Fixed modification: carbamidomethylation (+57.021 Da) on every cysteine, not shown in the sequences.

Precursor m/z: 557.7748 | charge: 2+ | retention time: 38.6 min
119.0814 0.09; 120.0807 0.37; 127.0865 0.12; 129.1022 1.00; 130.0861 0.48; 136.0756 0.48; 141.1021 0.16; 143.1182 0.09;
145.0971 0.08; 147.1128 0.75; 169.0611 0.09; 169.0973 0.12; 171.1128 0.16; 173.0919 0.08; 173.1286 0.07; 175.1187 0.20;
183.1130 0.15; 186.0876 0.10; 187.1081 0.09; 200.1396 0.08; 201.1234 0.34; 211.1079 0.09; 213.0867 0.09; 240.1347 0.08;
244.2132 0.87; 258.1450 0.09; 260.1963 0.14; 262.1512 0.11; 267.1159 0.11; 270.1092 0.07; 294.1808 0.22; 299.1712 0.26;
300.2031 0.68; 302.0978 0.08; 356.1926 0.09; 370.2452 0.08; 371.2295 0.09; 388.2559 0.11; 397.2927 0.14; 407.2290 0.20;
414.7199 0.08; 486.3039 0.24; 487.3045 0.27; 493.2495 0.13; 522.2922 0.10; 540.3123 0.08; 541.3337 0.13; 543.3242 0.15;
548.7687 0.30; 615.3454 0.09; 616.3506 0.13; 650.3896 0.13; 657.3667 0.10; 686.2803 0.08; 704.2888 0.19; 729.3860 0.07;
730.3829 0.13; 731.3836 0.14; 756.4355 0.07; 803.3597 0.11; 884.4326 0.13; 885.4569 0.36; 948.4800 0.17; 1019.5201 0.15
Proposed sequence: EGDYKEVFK
Estimated probability: 99%
Other candidates: none found
Formula: C51H75N11O17
Error: +0.7 ppm
Cleavages seen: 6 of 8
Neutral mass: 1113.535 Da
Identified fragments: 120.0807: immonium F | 129.1022: y(1)-H2O | 130.0861: y(1)-NH3 | 136.0756: immonium Y | 147.1128: y(1) | 169.0611: b(2)-H2O | 294.1808: y(2) | 302.0978: b(3) | 407.2290: y(6)++ | 493.2495: y(8)++ | 522.2922: y(4) | 548.7687: precursor-H2O++ | 650.3896: y(5) | 704.2888: b(6)-H2O | 803.3597: b(7)-H2O

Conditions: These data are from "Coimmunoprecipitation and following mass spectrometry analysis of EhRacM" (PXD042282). Species: Entamoeba histolytica HM-1:IMSS. Sample details: strain: HM-1:IMSS; material: trophozoites; genotype: empty vector (pEhEx-HA mock); treatment: DSP crosslinking; medium: BIS medium; extract: anti-HA co-immunoprecipitation eluate. The proteins were cleaved with trypsin. Run on Orbitrap Fusion Lumos.